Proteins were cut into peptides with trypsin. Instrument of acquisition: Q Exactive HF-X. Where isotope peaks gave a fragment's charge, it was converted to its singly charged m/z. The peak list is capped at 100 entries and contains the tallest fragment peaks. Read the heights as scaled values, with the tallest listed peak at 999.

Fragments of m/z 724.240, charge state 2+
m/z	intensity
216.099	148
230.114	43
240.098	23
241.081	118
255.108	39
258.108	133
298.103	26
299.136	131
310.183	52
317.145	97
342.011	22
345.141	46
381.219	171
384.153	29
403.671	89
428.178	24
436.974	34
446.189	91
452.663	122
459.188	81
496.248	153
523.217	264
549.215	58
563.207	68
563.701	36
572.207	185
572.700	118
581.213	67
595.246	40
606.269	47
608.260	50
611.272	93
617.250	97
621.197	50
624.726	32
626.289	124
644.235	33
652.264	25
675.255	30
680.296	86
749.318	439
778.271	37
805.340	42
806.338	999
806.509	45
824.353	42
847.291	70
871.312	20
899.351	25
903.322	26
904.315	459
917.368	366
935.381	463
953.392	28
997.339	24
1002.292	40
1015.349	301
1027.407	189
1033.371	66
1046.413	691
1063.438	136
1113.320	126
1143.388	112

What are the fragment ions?
310.183 y2 +ER[Label:13C(6)]
381.219 y3 +A
496.248 y4 +D
611.272 y5 +D
778.271 y6 +S[Phospho]
1002.292 y8 +GS[Phospho]
317.145 b3 +TSQ
446.189 b4 +E
680.296 y6-H3PO4
847.291 y7-H3PO4
904.315 y8-H3PO4
452.663 y8-H3PO4++
1113.320 y9-H2O
581.213 y10-H3PO4++
621.197 y10-H2O++
624.726 y11-H3PO4++
299.136 b3-H2O
428.178 b4-H2O
675.255 precursor-H3PO4++
345.141 internal SQE

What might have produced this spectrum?
1. TSQEGS[Phospho]S[Phospho]DDAER[Label:13C(6)]: very strong

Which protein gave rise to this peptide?
Transcriptional regulator ATRX (ATRX, P46100), residues 870 to 881.

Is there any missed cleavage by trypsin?
None present.

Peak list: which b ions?
b3 and b4.